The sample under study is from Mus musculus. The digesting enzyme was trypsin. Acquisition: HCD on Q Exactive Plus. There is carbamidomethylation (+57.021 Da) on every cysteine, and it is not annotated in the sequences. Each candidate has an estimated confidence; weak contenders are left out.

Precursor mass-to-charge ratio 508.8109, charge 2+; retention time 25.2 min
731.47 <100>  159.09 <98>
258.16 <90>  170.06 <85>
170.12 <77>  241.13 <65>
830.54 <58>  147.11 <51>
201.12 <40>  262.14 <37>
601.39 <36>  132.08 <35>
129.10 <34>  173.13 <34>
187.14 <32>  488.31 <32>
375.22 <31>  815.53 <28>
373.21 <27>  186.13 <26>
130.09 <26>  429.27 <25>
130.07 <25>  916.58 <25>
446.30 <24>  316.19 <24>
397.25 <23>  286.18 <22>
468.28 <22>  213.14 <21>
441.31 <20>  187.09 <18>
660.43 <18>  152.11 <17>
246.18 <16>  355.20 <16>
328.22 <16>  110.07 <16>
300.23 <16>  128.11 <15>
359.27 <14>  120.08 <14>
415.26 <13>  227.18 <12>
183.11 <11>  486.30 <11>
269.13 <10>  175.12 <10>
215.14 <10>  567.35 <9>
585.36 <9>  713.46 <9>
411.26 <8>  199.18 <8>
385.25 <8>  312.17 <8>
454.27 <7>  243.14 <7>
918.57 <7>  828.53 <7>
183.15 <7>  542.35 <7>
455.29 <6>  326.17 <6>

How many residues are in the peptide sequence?
Residue count: 8.

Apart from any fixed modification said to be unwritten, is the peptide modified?
Yes, the following: hydroxyisobutyrylation on K4.

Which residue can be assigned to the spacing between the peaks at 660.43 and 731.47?
The distance between the peaks is 71.04, which fits the residue mass of alanine (A), 71.04.

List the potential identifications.
WVAK[hydroxyisobutyryl]SLVK, probability 0.90

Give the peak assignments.
731.47  y6+
159.09  imm. W
258.16  a2+
830.54  y7+
147.11  y1+
129.10  y1-H2O+
373.21  int(AK[hydroxyisobutyryl]S)
130.09  y1-NH3+
429.27  y4-NH3+
446.30  y4+
397.25  int(K[hydroxyisobutyryl]SL-H2O)
660.43  y5+
246.18  y2+
355.20  int(AK[hydroxyisobutyryl]S-H2O)
359.27  y3+
415.26  int(K[hydroxyisobutyryl]SL)
486.30  int(AK[hydroxyisobutyryl]SL)
215.14  y4-NH3++
713.46  y6-H2O+
385.25  int(VAK[hydroxyisobutyryl])

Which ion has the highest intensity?
Ion y6+ is the peak at m/z 731.47: the last 6 residues (AKSLVK), charge 1+.